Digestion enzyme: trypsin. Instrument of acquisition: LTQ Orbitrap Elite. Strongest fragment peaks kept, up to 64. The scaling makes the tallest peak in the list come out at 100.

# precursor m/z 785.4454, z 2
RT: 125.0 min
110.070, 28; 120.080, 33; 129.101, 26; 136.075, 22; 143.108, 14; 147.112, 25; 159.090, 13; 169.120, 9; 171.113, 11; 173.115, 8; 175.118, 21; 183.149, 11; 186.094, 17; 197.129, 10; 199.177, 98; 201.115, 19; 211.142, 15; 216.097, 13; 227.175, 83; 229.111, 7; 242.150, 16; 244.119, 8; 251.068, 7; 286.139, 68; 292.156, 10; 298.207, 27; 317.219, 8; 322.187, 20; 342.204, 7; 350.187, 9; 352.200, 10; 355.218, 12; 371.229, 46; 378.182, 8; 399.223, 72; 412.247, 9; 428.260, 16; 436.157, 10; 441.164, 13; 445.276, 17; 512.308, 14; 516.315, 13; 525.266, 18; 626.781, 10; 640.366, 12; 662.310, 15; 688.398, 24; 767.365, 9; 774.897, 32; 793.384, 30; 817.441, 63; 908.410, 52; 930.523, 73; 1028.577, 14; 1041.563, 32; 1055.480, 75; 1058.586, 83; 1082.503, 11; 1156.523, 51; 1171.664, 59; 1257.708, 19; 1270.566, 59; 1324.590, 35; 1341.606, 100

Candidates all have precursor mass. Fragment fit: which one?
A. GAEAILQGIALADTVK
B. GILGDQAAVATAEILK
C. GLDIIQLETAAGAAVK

C, peptide GLDIIQLETAAGAAVK. b and y ions matched in the spectrum: 1 for A, 2 for B and 14 for C.

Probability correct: 99%
Assigned peaks:
ion	m/z
y1-H2O	129.101
y1	147.112
b2	171.113
int AAV	242.150
b3	286.139
y3	317.219
int LDI	342.204
y4-NH3	371.229
b4	399.223
y5	445.276
b5	512.308
y6	516.315
b6	640.366
y8	688.398
y9	817.441
y10	930.523
y11-NH3	1041.563
y11	1058.586
y12	1171.664